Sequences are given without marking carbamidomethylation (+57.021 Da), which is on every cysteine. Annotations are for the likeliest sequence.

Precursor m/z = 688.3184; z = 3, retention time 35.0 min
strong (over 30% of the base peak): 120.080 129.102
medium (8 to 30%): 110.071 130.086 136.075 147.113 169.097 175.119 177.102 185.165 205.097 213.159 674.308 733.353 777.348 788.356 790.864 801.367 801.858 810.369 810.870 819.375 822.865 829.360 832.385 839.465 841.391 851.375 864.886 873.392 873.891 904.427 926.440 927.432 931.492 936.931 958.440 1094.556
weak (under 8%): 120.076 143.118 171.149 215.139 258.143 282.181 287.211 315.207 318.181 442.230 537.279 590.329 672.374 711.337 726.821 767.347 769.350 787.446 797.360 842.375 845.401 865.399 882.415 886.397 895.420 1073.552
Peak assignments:
m/z 147.11: y1
m/z 1073.55: y10
m/z 537.28: y10^2
m/z 822.87: y15^2
m/z 873.39: y16^2
m/z 958.44: y18^2
m/z 205.10: b2
m/z 318.18: b3
m/z 129.10: y1-H2O
m/z 130.09: y1-NH3
m/z 258.14: y2-NH3
m/z 790.86: y15-CH4SO^2
m/z 841.39: y16-CH4SO^2
m/z 926.44: y18-CH4SO^2
m/z 177.10: a2
m/z 110.07: H immonium
m/z 120.08: F immonium
m/z 873.89: y16^2 iso1
Peptide: FGITDGLM(ox)TTVHSTTATQK and a calcium ion in place of two protons (+37.947 Da), position not fixed by the fragments
Probability: 40%
Next best: something else 60%
Measured neutral mass: 2061.933 Da

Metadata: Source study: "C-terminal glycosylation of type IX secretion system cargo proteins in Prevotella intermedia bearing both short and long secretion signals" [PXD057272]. Species: Prevotella intermedia ATCC 25611 = DSM 20706. Sample conditions: strain: ATCC 25611; medium: brain-heart infusion and tryptic soy broth with hemin, vitamin K and cysteine; time: 24 h growth. Protein cleavage by trypsin. The spectra were recorded on Orbitrap Fusion Lumos.